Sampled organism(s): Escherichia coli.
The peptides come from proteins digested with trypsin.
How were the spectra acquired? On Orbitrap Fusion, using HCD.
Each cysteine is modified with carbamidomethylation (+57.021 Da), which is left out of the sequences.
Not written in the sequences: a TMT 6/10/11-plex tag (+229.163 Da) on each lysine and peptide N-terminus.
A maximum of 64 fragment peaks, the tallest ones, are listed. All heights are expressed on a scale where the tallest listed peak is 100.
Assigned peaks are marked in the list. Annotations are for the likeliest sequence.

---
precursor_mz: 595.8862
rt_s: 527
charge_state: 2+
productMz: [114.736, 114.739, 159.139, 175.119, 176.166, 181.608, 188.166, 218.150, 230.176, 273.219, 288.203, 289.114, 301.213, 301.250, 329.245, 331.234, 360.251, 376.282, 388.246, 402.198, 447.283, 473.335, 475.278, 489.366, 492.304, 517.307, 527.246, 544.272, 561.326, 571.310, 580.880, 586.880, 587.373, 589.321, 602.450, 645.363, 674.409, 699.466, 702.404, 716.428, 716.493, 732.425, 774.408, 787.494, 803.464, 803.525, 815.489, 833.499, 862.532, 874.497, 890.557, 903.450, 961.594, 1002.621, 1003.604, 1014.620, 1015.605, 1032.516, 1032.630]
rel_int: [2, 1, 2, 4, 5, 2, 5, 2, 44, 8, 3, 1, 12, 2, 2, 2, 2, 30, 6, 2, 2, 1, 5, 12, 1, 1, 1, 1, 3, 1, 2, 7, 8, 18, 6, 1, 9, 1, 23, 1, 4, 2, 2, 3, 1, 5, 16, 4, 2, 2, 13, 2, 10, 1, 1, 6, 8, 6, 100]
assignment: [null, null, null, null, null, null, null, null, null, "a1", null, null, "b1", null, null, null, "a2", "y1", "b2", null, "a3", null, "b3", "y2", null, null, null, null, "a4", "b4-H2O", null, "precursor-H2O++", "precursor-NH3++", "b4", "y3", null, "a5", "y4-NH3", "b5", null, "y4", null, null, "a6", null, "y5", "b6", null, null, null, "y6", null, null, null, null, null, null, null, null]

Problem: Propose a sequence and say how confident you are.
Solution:
- ASSNLIK | 0.99

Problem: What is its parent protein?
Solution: Tyrosine--tRNA ligase (tyrS, P0AGK0), residues 2 to 8.

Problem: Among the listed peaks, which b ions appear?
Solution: b1, b2, b3, b4, b5 and b6.

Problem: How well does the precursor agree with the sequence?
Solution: +11.9 ppm, based on a calculated m/z of 595.8791.